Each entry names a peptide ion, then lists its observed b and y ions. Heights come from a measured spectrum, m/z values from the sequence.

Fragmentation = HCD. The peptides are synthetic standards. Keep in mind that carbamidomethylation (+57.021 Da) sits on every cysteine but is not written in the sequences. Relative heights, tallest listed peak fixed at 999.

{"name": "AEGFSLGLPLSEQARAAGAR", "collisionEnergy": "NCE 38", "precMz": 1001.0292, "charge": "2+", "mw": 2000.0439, "peak_mz": [175.119,201.087,258.108,303.178,374.215,445.252,492.209,613.834,662.314,670.376,698.886,755.428,798.944,800.449,872.479,900.989,1016.523,1226.660,1396.766], "y": [976,590,999,454,250,613,68,863,227,204,363,114,114,250,91,954,114,636,114], "annotation": ["y1","b2","b3","y3","y4","y5","b5","y12^2","b7","y13^2","y14^2","y15^2","y16^2","y8","y17^2","y18^2","y10","y12","y14"]}

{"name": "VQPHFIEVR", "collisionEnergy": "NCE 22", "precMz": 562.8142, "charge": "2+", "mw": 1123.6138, "peak_mz": [228.134,274.187,400.724,449.251,462.246,513.280,516.314,663.382,800.441,851.441,897.494], "y": [300,70,20,999,20,30,20,40,10,40,470], "annotation": ["b2","y2","y6^2","y7^2","b4","y8^2","y4","y5","y6","b7","y7"]}

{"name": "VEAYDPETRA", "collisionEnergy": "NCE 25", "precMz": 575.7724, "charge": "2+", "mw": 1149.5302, "peak_mz": [229.118,287.153,300.155,344.667,347.204,426.198,461.717,463.219,476.246,526.238,531.249,573.299,578.246,688.326,851.389,922.427,1051.469], "y": [699,30,310,20,50,10,40,40,10,30,20,749,120,360,370,999,110], "annotation": ["b2","y5^2","b3","y6^2","y3","y7^2","y8^2","b4","y4","y9^2","b9^2","y5","b5","y6","y7","y8","y9"]}